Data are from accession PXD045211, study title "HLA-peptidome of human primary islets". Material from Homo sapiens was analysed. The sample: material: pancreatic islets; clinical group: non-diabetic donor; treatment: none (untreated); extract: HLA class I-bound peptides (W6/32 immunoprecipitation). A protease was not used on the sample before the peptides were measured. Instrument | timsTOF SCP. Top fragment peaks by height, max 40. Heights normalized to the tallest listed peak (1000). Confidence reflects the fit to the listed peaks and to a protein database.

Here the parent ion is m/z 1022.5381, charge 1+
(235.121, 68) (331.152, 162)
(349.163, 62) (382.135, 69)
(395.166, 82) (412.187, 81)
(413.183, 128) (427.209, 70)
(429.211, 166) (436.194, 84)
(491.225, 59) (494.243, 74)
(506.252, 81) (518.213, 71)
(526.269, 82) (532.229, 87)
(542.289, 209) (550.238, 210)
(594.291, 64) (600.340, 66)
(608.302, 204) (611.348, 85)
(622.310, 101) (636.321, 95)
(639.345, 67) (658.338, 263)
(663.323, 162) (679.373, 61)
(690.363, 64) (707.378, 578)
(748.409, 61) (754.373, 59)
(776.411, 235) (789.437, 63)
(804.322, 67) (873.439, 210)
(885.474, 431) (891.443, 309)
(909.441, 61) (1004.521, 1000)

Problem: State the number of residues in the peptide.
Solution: A total of 9 residues.

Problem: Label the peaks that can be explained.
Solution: 885.474 is y8, 235.121 is b2, 349.163 is b3, 436.194 is b4, 550.238 is b5, 663.323 is b6, 776.411 is b7, 891.443 is b8, 532.229 is b5-H2O, 873.439 is b8-H2O, 748.409 is a7, 1004.521 is parent-H2O, 413.183 is internal-PNSN, 429.211 is internal-NSNL, 526.269 is internal-PNSNL, 639.345 is internal-PNSNLL

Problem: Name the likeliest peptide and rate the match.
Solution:
1) HPNSNLLDL, 0.99

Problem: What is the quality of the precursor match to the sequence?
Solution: The theoretical m/z is 1022.5265, which gives an error of +11.3 ppm.

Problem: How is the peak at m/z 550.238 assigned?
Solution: Assignment for m/z 550.238: b5, i.e. the first 5 residues (HPNSN), charge 1+.

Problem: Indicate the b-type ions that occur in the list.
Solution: b2, b3, b4, b5, b6, b7 and b8.